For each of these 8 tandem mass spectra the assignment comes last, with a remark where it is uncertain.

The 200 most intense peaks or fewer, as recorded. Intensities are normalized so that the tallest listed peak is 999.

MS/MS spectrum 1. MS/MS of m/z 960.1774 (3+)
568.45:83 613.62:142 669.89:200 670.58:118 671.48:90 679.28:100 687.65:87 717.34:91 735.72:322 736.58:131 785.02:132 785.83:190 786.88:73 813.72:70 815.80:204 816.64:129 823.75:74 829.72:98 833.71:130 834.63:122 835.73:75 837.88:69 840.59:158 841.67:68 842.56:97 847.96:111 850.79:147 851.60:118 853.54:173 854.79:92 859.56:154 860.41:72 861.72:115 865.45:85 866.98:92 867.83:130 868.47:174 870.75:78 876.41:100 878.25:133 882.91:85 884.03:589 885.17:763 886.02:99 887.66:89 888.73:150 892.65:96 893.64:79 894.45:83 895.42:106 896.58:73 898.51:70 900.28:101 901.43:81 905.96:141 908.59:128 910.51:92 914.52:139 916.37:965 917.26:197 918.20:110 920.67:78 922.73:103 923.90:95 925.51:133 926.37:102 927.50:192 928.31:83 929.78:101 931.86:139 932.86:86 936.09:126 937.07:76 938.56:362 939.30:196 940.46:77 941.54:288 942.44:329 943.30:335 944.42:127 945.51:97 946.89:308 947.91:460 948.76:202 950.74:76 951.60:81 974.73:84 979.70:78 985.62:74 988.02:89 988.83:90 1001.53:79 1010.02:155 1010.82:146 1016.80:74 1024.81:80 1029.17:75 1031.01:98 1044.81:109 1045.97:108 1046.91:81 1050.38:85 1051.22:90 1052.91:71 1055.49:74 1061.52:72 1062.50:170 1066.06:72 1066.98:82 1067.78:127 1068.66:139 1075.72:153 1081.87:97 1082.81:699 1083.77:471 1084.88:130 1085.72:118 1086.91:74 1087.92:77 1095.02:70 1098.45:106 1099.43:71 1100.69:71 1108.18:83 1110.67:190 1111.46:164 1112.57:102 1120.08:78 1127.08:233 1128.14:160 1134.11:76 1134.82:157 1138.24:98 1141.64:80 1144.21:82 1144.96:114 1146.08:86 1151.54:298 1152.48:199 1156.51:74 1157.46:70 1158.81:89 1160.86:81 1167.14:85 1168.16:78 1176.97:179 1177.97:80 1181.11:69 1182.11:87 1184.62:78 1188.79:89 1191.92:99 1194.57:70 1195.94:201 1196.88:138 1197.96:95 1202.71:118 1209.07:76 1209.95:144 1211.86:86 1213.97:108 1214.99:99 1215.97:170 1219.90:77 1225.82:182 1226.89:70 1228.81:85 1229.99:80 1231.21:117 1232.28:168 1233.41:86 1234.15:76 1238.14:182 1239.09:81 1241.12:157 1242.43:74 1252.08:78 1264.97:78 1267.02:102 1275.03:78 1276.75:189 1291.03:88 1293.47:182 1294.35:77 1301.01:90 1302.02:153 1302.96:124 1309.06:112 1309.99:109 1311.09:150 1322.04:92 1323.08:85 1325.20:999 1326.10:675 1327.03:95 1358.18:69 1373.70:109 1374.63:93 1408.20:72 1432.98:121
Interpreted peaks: 985.62 = y9; 1082.81 = y10; 1325.20 = y25²⁺; 1156.51 = b11; 735.72 = b14²⁺; 946.89 = b18²⁺; 1209.07 = b23²⁺; 1083.77 = y10+i
Rank 1: MPPAEVEM[Oxidation]ALASLLVLLPDHSADLLSK as its M+2 isotope, 0.25

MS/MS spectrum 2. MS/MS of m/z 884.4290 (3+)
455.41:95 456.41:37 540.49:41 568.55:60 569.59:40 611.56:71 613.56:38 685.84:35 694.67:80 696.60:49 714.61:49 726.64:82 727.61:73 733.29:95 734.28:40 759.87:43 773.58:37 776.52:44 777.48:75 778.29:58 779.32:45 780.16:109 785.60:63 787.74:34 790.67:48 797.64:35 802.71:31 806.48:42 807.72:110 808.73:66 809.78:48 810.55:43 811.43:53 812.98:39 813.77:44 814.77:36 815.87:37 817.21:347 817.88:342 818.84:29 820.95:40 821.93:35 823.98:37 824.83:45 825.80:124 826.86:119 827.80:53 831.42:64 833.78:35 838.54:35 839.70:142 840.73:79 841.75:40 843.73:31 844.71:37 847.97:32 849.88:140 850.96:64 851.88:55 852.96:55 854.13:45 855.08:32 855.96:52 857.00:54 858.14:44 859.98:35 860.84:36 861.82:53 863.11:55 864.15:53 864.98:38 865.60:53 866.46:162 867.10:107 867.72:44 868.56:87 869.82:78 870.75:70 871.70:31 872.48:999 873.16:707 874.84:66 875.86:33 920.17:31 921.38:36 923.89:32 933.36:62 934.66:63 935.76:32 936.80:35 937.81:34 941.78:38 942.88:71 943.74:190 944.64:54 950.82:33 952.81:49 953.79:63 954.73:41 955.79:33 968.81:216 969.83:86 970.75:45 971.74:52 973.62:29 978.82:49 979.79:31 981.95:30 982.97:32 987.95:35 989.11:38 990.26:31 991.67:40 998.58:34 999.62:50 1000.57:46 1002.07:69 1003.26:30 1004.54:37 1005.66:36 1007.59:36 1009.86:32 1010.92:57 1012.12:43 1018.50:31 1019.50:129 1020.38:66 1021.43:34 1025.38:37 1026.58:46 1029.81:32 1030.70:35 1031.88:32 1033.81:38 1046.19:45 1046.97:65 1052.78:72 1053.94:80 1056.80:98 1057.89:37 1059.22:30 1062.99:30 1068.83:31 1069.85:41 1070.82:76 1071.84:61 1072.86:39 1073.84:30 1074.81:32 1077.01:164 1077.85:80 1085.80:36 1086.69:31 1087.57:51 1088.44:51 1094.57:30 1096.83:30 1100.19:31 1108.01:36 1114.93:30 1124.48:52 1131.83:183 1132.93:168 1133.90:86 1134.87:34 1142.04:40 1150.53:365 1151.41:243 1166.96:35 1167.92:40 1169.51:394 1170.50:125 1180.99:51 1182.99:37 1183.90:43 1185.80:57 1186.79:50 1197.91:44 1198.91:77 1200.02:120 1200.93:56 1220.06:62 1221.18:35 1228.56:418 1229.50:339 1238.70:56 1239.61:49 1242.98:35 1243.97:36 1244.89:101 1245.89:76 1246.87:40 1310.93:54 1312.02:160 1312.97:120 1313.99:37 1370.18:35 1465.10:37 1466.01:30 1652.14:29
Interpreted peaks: 540.49 = y4; 611.56 = y5; 726.64 = y6; 839.70 = y7; 1131.83 = y9; 1244.89 = y10; 733.29 = y12²⁺; 1150.53 = y20²⁺; 1200.02 = y21²⁺; 1228.56 = y22²⁺; 714.61 = b7; 785.60 = b8; 999.62 = b10; 1070.82 = b11; 1185.80 = b12; 817.21 = y14-H2O²⁺; 868.56 = b9-H2O; 694.67 = b14-H2O²⁺; 968.81 = y8 or y17²⁺; 840.73 = y7+i; 1071.84 = b11+i; 1186.79 = b12+i; 1245.89 = y10+i
Rank 1: GHGVFDTATIADGYLYELDAHLDR as its M+2 isotope, 0.99

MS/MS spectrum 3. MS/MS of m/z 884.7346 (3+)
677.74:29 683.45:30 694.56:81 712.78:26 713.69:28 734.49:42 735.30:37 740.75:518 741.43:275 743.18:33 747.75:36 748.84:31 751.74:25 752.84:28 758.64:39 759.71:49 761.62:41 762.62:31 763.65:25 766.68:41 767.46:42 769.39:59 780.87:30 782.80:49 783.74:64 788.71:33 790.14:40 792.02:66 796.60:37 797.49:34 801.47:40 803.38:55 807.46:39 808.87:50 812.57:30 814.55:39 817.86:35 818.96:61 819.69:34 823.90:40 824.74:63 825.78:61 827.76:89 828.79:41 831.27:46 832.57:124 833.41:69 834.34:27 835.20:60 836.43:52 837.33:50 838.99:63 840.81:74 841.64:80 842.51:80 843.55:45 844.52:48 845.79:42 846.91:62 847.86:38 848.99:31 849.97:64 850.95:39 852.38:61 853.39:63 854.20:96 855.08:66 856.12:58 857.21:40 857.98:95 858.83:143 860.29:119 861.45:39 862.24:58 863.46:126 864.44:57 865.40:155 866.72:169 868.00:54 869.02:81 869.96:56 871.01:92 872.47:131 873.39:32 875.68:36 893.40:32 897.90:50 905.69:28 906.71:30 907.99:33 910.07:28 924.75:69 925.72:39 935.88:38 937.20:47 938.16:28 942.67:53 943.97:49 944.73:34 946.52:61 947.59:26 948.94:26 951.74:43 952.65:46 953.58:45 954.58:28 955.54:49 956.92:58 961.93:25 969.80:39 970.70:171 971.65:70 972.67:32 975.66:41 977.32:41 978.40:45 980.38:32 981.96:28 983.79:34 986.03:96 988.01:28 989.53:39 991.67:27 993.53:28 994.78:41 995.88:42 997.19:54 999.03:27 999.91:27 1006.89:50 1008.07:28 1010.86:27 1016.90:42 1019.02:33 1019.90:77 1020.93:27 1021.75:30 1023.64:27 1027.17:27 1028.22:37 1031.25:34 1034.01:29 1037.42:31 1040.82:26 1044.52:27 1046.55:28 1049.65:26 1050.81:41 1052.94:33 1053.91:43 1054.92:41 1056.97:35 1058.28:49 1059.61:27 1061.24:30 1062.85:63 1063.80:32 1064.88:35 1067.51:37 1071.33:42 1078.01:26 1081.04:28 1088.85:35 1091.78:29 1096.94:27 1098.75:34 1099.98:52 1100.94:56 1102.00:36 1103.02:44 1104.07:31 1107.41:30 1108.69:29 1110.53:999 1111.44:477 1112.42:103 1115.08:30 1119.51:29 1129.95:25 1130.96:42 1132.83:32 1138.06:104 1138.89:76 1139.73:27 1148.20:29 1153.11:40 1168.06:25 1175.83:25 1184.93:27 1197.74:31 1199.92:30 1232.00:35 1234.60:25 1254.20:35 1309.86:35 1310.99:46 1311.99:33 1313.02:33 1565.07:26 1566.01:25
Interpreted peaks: 694.56 = y6; 970.70 = y8; 832.57 = b14-H2O²⁺; 841.64 = y7 or b14²⁺; 971.65 = y8+i
Rank 1: LWWQFYGDNVGESVEFGDFNNK as its M+1 isotope, 0.25

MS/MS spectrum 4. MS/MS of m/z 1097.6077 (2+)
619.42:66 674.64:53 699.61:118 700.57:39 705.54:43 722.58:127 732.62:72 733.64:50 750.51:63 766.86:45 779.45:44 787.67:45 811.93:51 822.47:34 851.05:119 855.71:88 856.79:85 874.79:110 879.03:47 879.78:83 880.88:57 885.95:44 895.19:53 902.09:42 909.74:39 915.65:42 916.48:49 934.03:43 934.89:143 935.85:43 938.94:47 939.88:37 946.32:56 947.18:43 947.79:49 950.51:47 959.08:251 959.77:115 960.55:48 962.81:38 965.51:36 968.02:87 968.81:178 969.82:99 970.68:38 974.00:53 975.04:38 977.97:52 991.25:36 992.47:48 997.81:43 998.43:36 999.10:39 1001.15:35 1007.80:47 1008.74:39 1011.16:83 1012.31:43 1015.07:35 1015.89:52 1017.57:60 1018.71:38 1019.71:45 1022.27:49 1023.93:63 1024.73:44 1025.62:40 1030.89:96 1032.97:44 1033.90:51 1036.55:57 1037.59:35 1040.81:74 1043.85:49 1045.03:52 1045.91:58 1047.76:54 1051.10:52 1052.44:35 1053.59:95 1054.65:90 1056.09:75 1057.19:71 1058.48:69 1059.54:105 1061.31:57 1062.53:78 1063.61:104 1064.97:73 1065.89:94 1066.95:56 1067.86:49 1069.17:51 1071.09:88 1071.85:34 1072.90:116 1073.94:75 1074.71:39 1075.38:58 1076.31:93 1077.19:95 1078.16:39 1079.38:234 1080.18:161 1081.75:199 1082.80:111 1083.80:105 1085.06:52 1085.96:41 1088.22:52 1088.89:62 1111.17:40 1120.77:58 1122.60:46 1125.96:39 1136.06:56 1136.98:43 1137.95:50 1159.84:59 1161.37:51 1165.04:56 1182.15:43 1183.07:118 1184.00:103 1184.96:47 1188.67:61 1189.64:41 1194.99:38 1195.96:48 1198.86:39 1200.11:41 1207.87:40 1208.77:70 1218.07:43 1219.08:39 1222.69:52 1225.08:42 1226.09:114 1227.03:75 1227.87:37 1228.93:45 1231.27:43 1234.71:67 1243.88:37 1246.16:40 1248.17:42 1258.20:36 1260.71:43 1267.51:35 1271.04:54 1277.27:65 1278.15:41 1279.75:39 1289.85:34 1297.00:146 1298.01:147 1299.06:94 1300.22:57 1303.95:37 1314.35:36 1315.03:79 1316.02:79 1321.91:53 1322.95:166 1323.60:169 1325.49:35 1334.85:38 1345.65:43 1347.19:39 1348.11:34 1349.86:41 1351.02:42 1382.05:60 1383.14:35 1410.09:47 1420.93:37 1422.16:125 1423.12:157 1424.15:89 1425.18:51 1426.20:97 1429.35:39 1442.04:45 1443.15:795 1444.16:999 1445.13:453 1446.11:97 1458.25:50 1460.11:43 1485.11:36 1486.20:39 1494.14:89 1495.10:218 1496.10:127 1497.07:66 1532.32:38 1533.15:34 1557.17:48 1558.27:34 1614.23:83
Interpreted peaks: 699.61 = y7; 855.71 = y8; 968.81 = y9; 1081.75 = y10; 1183.07 = y11; 1443.15 = y13; 750.51 = b7; 1494.14 = b13; 619.42 = b6-H2O; 722.58 = a7; 700.57 = y7+i; 969.82 = y9+i; 1082.80 = y10+i; 1184.00 = y11+i
Rank 1: YLSESGLPYTIIRPGGLIDK as its M+2 isotope, 0.60

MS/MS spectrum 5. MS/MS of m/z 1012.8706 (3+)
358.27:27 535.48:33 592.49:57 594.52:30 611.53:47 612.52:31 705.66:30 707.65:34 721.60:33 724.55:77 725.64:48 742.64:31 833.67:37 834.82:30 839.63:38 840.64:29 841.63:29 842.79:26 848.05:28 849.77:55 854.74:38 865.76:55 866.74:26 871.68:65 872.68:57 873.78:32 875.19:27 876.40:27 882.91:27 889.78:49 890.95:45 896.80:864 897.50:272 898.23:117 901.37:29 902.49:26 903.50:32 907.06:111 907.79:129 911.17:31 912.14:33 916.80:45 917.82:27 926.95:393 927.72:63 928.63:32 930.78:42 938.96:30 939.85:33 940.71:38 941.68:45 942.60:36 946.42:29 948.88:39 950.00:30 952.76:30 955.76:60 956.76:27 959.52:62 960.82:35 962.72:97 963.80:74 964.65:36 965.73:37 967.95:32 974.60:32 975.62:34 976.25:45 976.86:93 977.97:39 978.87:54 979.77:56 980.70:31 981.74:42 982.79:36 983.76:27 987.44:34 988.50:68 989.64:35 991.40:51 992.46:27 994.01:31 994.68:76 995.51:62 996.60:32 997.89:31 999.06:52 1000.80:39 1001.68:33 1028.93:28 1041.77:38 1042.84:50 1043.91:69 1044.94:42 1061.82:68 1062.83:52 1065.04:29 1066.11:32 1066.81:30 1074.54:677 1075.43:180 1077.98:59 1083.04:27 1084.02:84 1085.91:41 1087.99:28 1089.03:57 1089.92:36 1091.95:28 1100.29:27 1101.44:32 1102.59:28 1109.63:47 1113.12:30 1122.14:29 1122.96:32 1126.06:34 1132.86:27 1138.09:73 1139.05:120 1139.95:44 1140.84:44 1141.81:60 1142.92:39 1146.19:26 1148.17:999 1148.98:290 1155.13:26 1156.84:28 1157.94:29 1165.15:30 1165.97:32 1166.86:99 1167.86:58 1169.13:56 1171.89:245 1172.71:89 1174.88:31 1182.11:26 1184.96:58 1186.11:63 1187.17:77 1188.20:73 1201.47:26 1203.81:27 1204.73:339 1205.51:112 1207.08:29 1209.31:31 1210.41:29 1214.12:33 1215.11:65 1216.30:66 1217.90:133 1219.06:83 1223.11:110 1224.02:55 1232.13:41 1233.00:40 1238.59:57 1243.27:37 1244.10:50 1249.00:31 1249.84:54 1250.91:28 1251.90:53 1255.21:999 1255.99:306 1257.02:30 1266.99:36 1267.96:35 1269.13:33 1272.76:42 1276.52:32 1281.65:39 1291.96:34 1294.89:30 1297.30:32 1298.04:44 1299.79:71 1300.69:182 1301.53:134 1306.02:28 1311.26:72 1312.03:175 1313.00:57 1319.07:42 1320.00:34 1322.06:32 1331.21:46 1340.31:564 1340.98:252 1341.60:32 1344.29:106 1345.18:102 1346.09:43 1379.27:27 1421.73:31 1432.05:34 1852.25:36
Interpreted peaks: none
Rank 1: none found

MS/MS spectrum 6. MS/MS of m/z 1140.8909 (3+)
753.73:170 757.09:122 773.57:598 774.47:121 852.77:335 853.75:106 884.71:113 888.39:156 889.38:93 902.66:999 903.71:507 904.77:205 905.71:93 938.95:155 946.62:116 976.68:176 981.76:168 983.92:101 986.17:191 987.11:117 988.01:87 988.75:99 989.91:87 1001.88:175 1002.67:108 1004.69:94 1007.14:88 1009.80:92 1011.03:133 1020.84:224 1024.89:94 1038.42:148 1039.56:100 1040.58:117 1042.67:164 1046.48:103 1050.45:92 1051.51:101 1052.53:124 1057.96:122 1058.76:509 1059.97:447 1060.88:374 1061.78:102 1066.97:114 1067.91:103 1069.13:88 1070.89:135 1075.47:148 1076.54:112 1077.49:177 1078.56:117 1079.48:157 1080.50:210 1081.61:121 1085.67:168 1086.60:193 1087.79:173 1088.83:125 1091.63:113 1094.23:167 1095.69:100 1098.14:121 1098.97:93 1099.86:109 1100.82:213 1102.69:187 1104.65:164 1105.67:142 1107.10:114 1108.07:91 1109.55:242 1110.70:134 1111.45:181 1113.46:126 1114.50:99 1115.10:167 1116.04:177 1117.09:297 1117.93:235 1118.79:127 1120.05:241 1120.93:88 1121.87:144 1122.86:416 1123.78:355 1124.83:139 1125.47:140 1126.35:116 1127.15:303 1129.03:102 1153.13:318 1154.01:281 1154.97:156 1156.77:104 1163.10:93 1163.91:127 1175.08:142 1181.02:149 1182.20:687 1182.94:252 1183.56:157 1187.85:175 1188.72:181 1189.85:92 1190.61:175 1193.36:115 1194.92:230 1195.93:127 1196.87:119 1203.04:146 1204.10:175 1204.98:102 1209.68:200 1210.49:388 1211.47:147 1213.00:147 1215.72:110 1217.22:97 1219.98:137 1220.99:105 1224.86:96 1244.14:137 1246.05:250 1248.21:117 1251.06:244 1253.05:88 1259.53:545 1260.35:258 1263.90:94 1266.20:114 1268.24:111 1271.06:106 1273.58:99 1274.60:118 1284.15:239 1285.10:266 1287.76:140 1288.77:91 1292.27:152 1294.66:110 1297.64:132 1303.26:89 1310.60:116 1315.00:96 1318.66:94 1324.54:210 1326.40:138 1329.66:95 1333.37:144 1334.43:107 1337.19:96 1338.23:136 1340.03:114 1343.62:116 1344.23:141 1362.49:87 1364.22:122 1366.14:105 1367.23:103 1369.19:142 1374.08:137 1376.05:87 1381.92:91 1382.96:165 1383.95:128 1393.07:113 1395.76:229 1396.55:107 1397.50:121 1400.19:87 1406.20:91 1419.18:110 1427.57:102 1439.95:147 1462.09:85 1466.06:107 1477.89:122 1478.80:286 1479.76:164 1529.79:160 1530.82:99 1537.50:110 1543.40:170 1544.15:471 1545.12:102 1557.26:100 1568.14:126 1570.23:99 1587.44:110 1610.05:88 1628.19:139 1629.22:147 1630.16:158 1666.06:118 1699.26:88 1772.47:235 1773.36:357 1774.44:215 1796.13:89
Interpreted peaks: 773.57 = y7; 902.66 = y8; 1058.76 = y10; 1187.85 = y11; 1098.14 = y19²⁺; 1219.98 = y21²⁺; 1439.95 = y25²⁺; 753.73 = b7; 852.77 = b8; 981.76 = b9; 1224.86 = b11; 1259.53 = b22²⁺; 774.47 = y7+i; 853.75 = b8+i; 903.71 = y8+i
Rank 1: AQLVELVVEQDDEVMEQYLEGVEPDEATIK as its M+2 isotope, 0.85

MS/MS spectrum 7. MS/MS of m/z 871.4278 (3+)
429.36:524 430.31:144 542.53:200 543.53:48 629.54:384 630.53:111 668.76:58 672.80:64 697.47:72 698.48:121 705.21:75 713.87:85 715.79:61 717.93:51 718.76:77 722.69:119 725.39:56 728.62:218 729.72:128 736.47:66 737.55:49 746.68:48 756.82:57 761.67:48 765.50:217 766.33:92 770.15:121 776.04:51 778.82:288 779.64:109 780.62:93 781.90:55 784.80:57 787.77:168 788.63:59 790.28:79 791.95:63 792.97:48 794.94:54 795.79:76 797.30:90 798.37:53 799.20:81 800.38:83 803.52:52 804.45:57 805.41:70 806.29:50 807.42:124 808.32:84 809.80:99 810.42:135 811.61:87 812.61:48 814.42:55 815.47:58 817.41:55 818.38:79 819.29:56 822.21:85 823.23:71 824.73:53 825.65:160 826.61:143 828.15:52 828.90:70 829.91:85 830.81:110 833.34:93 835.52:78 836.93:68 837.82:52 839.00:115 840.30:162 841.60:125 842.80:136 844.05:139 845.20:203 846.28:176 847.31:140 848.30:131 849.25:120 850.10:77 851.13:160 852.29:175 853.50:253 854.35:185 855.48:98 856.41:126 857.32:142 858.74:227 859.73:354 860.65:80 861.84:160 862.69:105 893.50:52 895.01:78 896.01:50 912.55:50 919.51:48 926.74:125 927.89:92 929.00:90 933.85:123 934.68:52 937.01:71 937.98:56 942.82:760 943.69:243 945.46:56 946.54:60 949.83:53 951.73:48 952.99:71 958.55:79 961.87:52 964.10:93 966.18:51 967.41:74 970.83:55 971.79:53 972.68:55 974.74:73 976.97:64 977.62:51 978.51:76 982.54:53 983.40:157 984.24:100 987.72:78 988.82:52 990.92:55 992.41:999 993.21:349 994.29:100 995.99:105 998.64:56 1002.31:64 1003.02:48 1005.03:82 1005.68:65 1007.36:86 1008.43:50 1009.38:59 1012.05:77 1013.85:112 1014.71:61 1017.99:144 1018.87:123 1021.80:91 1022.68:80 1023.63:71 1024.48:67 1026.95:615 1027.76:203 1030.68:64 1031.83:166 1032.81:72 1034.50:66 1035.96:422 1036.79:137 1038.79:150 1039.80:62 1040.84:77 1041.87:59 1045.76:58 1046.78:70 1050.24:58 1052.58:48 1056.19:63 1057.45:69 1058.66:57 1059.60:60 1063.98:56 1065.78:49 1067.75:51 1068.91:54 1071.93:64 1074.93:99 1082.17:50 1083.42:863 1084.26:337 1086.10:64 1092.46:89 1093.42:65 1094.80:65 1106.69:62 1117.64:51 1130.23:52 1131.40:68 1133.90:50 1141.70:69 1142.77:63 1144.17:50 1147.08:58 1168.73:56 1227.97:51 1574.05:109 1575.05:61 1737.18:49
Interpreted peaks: 429.36 = y4; 542.53 = y5; 629.54 = y6; 728.62 = y7; 1038.79 = y9; 800.38 = y14²⁺; 844.05 = y15²⁺; 697.47 = b8; 825.65 = b9; 926.74 = b10; 942.82 = b18²⁺; 992.41 = b19²⁺; 1035.96 = b20²⁺; 1026.95 = b20-H2O²⁺; 430.31 = y4+i; 543.53 = y5+i; 630.53 = y6+i; 729.72 = y7+i; 927.89 = b10+i; 1039.80 = y9+i
Rank 1: QGGVGLNAQTSQ[Deamidated]DSTEYFVSLPANK, 0.50 or QGGVGLNAQTSQDSTEYFVSLPANK as its M+1 isotope, 0.20 or QGGVGLN[Deamidated]AQTSQDSTEYFVSLPANK, 0.10 or Q[Deamidated]GGVGLNAQTSQDSTEYFVSLPANK, 0.05
The 1 Da shift has two readings: isotope or deamidation.

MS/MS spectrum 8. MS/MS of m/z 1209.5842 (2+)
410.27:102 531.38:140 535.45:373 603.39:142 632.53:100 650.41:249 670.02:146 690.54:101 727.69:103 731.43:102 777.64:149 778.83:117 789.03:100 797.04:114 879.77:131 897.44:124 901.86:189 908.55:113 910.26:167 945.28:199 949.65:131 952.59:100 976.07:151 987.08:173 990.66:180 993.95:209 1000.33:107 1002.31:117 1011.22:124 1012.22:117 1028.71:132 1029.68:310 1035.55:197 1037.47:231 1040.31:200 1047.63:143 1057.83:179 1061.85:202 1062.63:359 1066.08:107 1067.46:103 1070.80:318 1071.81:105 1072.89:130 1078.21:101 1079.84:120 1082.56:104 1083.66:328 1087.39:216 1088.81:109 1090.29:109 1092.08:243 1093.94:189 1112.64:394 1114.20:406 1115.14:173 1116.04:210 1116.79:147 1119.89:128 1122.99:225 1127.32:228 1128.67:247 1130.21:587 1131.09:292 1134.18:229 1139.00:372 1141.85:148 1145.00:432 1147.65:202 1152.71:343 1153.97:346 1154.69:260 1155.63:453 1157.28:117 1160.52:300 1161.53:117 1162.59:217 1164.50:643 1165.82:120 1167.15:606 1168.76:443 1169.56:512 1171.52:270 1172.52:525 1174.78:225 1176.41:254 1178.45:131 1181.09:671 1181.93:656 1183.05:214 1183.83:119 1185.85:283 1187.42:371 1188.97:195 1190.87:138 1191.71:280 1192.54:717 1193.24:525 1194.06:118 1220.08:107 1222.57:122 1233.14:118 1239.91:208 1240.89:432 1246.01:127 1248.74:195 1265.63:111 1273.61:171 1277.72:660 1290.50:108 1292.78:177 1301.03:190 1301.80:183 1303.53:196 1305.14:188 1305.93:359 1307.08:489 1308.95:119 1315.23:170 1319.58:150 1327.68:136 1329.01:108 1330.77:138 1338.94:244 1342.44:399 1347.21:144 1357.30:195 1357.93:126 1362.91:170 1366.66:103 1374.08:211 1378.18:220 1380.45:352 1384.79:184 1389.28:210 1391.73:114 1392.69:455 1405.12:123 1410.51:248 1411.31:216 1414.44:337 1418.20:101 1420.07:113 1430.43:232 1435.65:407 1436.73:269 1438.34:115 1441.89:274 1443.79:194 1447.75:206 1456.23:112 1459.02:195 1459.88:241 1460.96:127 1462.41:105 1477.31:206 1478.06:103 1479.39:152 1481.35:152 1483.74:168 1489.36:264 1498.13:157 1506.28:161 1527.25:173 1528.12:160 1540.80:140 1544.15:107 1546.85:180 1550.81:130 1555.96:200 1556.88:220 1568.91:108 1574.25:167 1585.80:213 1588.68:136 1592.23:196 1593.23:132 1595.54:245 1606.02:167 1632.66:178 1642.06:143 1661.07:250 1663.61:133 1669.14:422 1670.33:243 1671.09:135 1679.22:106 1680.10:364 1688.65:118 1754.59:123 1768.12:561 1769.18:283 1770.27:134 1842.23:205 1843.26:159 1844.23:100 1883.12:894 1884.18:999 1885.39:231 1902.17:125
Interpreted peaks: 535.45 = y5; 650.41 = y6; 1112.64 = y10; 1338.94 = y12; 1842.23 = y16; 1070.80 = y19²⁺; 1079.84 = b9; 1305.93 = b11; 1392.69 = b12; 1555.96 = b13; 1669.14 = b14; 1768.12 = b15; 1883.12 = b16; 1062.63 = b9-NH3; 1556.88 = b13+i; 1670.33 = b14+i; 1769.18 = b15+i; 1843.26 = y16+i; 1884.18 = b16+i
Rank 1: YNANLYSPRPESYIVDTDTAK as its M+1 isotope, 0.98

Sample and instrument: The specimen is from Selaginella moellendorffii. Digestion: trypsin. MS used: Orbitrap Fusion Lumos. MS2 resolution: low (0.5 m/z tolerance).